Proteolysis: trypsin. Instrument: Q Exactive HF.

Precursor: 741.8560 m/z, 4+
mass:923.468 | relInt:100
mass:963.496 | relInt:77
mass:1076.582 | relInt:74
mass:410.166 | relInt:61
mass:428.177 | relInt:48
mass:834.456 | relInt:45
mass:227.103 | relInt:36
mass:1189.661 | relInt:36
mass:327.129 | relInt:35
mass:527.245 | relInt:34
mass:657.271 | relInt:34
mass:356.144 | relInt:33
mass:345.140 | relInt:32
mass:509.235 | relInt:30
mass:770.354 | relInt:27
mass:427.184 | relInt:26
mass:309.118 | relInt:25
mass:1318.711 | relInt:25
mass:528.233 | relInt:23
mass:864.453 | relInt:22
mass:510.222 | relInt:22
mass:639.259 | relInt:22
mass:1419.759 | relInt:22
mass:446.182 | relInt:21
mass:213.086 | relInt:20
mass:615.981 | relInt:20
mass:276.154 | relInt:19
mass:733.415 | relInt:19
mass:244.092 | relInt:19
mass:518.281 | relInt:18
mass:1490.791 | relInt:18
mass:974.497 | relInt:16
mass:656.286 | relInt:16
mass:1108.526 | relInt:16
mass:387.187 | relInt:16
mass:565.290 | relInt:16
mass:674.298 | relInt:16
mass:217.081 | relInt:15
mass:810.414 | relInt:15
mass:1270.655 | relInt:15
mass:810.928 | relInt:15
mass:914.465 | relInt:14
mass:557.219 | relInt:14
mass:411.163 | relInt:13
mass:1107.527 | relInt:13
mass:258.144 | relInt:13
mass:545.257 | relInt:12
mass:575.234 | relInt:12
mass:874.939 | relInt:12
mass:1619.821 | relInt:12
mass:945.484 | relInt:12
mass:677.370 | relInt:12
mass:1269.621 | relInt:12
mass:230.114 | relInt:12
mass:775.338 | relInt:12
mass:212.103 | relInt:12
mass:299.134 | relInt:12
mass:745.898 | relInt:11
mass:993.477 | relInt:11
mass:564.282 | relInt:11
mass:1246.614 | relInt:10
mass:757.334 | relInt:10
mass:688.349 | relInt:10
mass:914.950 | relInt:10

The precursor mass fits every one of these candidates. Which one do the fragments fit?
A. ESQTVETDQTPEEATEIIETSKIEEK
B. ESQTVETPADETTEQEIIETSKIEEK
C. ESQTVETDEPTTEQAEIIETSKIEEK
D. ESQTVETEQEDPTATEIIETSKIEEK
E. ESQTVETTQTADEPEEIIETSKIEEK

Chosen: A (ESQTVETDQTPEEATEIIETSKIEEK). Tally of matched b and y ions: 22 for A, 14 for B, 14 for C, 17 for D and 14 for E.

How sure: near certain, 99%
Peak labels: 212.103: internal-QT-H2O; 217.081: b2; 227.103: internal-PE; 230.114: internal-QT; 244.092: internal-DQ; 258.144: y2-H2O; 276.154: y2; 327.129: b3-H2O; 345.140: b3; 356.144: internal-PEE; 387.187: y3-H2O; 427.184: internal-PEEA; 428.177: b4-H2O; 446.182: b4; 518.281: y4; 527.245: b5-H2O; 528.233: b5-NH3; 545.257: b5; 615.981: y16 3+; 656.286: b6-H2O; 657.271: b6-NH3; 674.298: b6; 733.415: y6; 745.898: y13 2+; 757.334: b7-H2O; 775.338: b7; 810.414: y14 2+; 834.456: y7; 874.939: y15 2+; 914.465: y16-H2O 2+; 914.950: y16-NH3 2+; 923.468: y16 2+; 945.484: y8-H2O; 963.496: y8; 1076.582: y9; 1189.661: y10; 1318.711: y11; 1419.759: y12; 1490.791: y13; 1619.821: y14